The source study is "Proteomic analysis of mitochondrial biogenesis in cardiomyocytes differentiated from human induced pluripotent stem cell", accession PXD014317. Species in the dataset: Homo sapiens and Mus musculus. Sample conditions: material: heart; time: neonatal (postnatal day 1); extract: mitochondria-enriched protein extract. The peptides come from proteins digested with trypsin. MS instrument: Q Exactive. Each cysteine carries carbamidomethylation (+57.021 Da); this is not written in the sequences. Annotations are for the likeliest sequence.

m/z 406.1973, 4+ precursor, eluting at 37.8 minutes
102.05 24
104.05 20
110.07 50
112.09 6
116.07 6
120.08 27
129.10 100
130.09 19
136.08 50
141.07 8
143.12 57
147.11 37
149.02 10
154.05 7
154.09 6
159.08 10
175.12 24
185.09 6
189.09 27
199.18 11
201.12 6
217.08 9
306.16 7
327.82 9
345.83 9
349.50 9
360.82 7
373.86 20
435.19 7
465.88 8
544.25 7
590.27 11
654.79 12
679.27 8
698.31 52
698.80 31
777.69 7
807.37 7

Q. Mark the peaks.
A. 175.12 = y1 +R, 306.16 = y2 +M, 679.27 = y5 +DEE, 807.37 = y6 +K, 590.27 = y9^2+ +DEK, 654.79 = y10^2+ +E, 698.31 = y11^2+ +S, 465.88 = y11^3+, 199.18 = a2, 102.05 = immonium E, 104.05 = immonium M, 112.09 = immonium R-17

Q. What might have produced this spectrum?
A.
- IISEDEKKDEEMR	very strong

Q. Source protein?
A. Serine/threonine-protein kinase 10 (STK10, O94804, Homo sapiens), residues 547 to 559; it is shared, with other genes numbering 1.

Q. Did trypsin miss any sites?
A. 2, C-terminal to K7 and K8.